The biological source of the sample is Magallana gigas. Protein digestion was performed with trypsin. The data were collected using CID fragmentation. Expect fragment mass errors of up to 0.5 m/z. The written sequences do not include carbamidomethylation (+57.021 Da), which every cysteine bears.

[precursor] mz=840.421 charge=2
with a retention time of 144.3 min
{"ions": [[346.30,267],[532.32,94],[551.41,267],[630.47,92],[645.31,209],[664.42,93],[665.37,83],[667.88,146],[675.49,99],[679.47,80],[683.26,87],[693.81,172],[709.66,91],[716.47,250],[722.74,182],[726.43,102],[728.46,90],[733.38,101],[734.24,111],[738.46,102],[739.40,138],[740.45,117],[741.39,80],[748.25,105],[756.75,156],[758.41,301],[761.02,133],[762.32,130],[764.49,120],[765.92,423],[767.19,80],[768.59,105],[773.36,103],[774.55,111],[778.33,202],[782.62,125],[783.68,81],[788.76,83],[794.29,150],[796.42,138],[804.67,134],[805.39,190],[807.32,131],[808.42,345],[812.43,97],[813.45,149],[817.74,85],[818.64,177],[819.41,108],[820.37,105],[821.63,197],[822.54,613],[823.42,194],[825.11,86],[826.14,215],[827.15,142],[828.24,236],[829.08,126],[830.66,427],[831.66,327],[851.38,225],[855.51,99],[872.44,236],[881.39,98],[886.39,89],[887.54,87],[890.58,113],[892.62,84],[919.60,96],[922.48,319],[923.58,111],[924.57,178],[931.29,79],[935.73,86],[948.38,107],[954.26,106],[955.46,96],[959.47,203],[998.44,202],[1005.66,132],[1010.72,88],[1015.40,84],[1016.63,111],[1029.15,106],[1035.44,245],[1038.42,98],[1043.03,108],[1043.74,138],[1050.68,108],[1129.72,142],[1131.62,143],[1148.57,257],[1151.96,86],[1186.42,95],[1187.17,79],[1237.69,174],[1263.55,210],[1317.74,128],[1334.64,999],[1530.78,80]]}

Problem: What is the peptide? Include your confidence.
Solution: {"IIESPAFNYLDAPVM": "99%"}

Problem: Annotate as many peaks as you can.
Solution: y3 (346.30), y5 (532.32), y6 (645.31), y7 (808.42), y8 (922.48), y11 (1237.69), b7 (758.41), b8 (872.44), b9 (1035.44), b10 (1148.57), b11 (1263.55), b12 (1334.64), b14 (1530.78), y8+i (923.58)

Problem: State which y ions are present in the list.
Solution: y3, y5, y6, y7, y8 and y11.

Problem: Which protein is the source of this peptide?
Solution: Pyruvate dehydrogenase E1 component subunit beta (A0A8W8LUK7), residues 316 to 330 (shared; other genes: 4).

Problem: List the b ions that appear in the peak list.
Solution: b7, b8, b9, b10, b11, b12 and b14.

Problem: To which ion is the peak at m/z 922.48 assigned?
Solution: m/z 922.48 represents y8, namely the last 8 residues (NYLDAPVM), charge 1+.